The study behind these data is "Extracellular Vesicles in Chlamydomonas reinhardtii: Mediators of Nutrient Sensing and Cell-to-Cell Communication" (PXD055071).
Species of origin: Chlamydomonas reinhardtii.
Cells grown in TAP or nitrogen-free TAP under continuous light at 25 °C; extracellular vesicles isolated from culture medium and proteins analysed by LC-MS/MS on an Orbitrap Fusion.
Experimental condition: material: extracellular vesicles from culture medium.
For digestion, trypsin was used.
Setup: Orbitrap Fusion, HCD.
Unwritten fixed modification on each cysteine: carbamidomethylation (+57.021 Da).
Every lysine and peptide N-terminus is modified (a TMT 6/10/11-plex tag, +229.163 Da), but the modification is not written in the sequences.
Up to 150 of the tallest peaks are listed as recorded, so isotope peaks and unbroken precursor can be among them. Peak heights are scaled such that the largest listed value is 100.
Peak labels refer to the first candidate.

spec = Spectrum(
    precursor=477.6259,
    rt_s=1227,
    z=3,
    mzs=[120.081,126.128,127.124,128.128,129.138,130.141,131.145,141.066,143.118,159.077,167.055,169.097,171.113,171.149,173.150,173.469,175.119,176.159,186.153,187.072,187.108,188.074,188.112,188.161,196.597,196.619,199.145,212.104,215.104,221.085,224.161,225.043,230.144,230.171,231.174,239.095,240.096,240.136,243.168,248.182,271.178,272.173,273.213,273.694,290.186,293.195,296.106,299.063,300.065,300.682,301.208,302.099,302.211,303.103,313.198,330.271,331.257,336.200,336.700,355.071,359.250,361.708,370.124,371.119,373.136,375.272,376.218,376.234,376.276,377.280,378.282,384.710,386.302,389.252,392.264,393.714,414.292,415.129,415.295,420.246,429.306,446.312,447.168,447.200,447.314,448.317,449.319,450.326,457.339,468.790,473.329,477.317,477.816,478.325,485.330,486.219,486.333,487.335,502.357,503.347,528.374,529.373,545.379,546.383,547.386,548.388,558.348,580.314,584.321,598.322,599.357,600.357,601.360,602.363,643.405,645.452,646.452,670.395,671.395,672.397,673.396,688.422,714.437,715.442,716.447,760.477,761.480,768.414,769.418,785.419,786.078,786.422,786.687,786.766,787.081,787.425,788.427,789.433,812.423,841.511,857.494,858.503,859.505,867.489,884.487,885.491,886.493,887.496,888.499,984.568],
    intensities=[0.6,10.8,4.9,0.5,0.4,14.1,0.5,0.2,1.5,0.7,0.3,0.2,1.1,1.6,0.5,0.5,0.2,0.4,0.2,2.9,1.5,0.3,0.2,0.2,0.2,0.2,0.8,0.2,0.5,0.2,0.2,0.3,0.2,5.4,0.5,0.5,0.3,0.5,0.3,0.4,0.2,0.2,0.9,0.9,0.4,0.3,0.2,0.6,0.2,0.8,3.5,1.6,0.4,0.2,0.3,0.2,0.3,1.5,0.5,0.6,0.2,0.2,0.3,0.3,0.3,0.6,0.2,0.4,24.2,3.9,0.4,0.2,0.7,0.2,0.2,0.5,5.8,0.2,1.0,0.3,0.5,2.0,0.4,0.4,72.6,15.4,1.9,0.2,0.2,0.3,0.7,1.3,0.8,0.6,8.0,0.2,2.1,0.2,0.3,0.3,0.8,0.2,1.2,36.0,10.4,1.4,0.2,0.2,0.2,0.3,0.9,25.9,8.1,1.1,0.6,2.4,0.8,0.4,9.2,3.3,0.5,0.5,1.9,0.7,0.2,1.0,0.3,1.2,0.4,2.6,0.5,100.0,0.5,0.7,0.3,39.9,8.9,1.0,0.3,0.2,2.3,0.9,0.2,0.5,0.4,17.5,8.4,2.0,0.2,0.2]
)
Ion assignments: {"126.128": "reporter ion", "127.124": "reporter ion", "128.128": "reporter ion", "129.138": "reporter ion", "130.141": "reporter ion", "131.145": "reporter ion", "143.118": "int VA-CO", "159.077": "int AD-CO", "171.113": "int VA", "171.149": "int VV-CO", "187.072": "int AD", "187.108": "int DV-CO", "188.074": "int AD isotope", "188.112": "int DV-CO isotope", "199.145": "int VV", "215.104": "int DV", "224.161": "y2++", "230.171": "whole tag", "231.174": "whole tag isotope", "273.213": "a1", "273.694": "y3++", "301.208": "b1", "302.099": "int DAD", "302.211": "b1 isotope", "303.103": "int DAD isotope", "359.250": "y1-NH3", "373.136": "int ADAD", "376.276": "y1", "377.280": "y1 isotope", "378.282": "y1 2nd isotope", "386.302": "a2", "414.292": "b2", "415.295": "b2 isotope", "429.306": "y2-H2O", "447.314": "y2", "448.317": "y2 isotope", "449.319": "y2 2nd isotope", "450.326": "y2 3rd isotope", "457.339": "a3", "485.330": "b3", "486.333": "b3 isotope", "487.335": "b3 2nd isotope", "528.374": "y3-H2O", "529.373": "y3-H2O isotope", "546.383": "y3", "547.386": "y3 isotope", "548.388": "y3 2nd isotope", "600.357": "b4", "601.360": "b4 isotope", "602.363": "b4 2nd isotope", "645.452": "y4", "646.452": "y4 isotope", "671.395": "b5", "672.397": "b5 isotope", "673.396": "b5 2nd isotope", "760.477": "y5", "761.480": "y5 isotope", "768.414": "b6-H2O", "769.418": "b6-H2O isotope", "786.422": "b6", "857.494": "a7", "858.503": "a7 isotope", "859.505": "a7 2nd isotope", "885.491": "b7", "886.493": "b7 isotope", "887.496": "b7 2nd isotope", "888.499": "b7 3rd isotope", "984.568": "b8"}
Peptide: ALADADVVAK [99%]
Modifications: only the fixed ones
Elemental formula: C58[13C]8H113N13[15N]2O19
Matched intensity: 83%
Backbone bonds with an ion: 9 of 9
Protein: Large ribosomal subunit protein eL14 domain-containing protein (CHLRE_17g701200v5, A8IQE3)
Measured neutral mass: 1429.856 Da
Residues whose order the peaks leave open: none